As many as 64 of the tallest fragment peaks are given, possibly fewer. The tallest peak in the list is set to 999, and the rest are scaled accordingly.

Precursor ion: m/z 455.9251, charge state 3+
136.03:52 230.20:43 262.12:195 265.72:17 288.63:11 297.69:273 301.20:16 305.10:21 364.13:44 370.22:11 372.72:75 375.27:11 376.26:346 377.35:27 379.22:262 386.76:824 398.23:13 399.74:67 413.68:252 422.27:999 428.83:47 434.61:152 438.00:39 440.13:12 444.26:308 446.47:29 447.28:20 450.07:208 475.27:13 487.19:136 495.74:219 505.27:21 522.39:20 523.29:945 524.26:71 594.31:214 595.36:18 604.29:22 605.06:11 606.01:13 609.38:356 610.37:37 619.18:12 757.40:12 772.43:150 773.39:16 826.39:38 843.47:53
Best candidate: [+229.1629]-APPNYAM[+15.9949]K[+229.1629] 0.99
Matched intensity: 86% | Cleavages seen: 6 of 7 | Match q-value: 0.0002 | Protein match: RNA polymerase-associated protein RTF1 homolog (RTF1, Q92541) | Observed mass: 1364.753 Da | Order not shown by the fragments: P3-N4
Peaks accounted for:
m/z 376.26: y1+
m/z 523.29: y2+
m/z 262.12: y2++
m/z 594.31: y3+
m/z 297.69: y3++
m/z 757.40: y4+
m/z 379.22: y4++
m/z 301.20: b1+
m/z 398.23: b2+
m/z 609.38: b4+
m/z 305.10: b4++
m/z 772.43: b5+
m/z 386.76: b5++
m/z 843.47: b6+
m/z 422.27: b6++
m/z 495.74: b7++
m/z 505.27: y2-H2O+
m/z 826.39: b6-NH3+
m/z 413.68: b6-H2O++ or b6-NH3++
m/z 487.19: b7-H2O++ or b7-NH3++
m/z 450.07: precursor-H2O+++
m/z 136.03: imm(Y)
m/z 377.35: y1+ isotope
m/z 524.26: y2+ isotope
m/z 595.36: y3+ isotope
m/z 610.37: b4+ isotope
m/z 773.39: b5+ isotope

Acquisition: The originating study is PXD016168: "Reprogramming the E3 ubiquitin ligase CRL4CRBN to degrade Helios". The sample was sourced from Homo sapiens. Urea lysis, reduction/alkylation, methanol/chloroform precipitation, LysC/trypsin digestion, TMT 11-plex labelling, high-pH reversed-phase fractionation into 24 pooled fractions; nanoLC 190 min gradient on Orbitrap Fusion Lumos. Recorded for this sample: run type: fraction series; strain: Jurkat; material: cells; health: T-cell acute lymphoblastic leukemia cell line; time: 4 hours; tmt channels: vehicle (DMSO) x3, ALV1 1 µM, ALV2 1 µM; fraction: 4. enzyme=trypsin. Acquisition: CID on Orbitrap Fusion Lumos. Fragment masses are of low resolution, good to about 0.5 m/z.